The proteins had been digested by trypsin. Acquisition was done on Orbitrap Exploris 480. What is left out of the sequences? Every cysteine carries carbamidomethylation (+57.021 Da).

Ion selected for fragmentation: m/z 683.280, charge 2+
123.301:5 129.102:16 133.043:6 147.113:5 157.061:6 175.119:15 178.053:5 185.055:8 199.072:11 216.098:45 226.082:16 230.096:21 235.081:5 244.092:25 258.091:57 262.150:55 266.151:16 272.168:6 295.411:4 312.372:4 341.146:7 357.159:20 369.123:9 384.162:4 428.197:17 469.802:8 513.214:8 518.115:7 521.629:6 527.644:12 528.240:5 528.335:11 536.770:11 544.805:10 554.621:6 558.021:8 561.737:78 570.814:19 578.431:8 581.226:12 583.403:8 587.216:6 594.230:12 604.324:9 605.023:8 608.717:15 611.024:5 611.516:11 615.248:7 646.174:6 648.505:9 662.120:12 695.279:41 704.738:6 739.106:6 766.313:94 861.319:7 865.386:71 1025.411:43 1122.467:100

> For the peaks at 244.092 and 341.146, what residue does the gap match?
Spacing 97.054 -> proline (P), residue mass 97.053.

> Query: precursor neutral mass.
Mass (neutral) 1364.545 Da, computed as (m/z − 1.00728) × 2.

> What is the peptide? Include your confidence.
- NEPCVATCGDSR, probability 0.99

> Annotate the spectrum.
133.043 = imm(C(cam)), 175.119 = y1, 216.098 = a2, 226.082 = b2-H2O, 230.096 = internal-PC-CO, 244.092 = b2, 258.091 = internal-PC, 262.150 = y2, 341.146 = b3, 357.159 = internal-PCV, 428.197 = internal-PCVA, 513.214 = y9²⁺, 561.737 = y10²⁺, 594.230 = y5, 695.279 = y6, 766.313 = y7, 865.386 = y8, 1025.411 = y9, 1122.467 = y10